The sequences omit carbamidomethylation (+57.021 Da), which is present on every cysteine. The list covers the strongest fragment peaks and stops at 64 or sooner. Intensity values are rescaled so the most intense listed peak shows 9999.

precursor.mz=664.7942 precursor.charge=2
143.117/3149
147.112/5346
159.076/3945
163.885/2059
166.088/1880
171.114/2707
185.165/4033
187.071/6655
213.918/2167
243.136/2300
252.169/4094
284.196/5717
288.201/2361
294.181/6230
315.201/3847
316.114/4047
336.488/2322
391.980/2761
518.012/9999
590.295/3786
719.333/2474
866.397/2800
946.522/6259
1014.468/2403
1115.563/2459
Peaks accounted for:
147.11  y1
590.30  y4
719.33  y5
866.40  y6
187.07  b2
316.11  b3
159.08  a2
Candidate: DAEFFEWQEK
Confidence in the match: almost certain, 99%
Modified residues: none
Elemental formula: C62H81N13O20
Share of listed intensity explained: 30%
Backbone bonds with an ion: 6 of 9
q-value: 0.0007
Order taken from the database: D1-A2, W7-E9

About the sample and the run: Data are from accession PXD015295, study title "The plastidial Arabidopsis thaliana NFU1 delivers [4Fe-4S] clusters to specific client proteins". Biological source: Arabidopsis thaliana. Digestion enzyme: trypsin. Acquired on Q Exactive. Multiply charged fragments may be listed at their singly charged m/z, since the data were charge-deconvoluted.